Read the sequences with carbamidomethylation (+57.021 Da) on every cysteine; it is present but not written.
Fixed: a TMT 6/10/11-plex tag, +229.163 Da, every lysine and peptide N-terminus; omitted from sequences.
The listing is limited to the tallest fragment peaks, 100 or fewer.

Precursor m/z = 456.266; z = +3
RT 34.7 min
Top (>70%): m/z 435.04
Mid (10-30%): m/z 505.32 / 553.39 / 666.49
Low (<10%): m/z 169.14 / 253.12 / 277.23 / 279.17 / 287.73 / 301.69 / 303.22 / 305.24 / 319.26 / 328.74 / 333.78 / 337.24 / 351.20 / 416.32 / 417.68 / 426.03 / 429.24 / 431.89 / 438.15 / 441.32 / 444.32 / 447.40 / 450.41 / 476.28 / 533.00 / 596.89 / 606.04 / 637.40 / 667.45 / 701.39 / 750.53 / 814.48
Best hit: M[Oxidation]QPVIHLQR (0.99)
Elemental formula: C57[13C]4H104N17[15N]O15S | Calculated monoisotopic mass: 1365.7754 Da | Intensity explained: 38% | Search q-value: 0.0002 | Source protein: Kinetochore-associated protein NSL1 homolog (NSL1, Q96IY1) | Protein's organism: Homo sapiens
Matched peaks:
y4++ 277.23
y2 303.22
y5++ 333.78
b4++ 351.20
y3 416.32
y7++ 431.89
prec-H2O+++ 450.41
b6++ 476.28
b2 505.32
y4 553.39
y5 666.49
y5 13C 667.45
b4 701.39
b5 814.48

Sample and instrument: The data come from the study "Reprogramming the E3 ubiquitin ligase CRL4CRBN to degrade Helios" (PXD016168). Sample source (organism): Homo sapiens. The sample: run type: fraction series; strain: Jurkat; material: cells; health: T-cell acute lymphoblastic leukemia cell line; time: 4 hours; tmt channels: vehicle (DMSO) x3, ALV1 1 µM, ALV2 1 µM; fraction: 24. The protease here was trypsin. The fragmentation method was CID, and the measurements were made on Orbitrap Fusion Lumos. Fragment masses are of low resolution, good to about 0.5 m/z.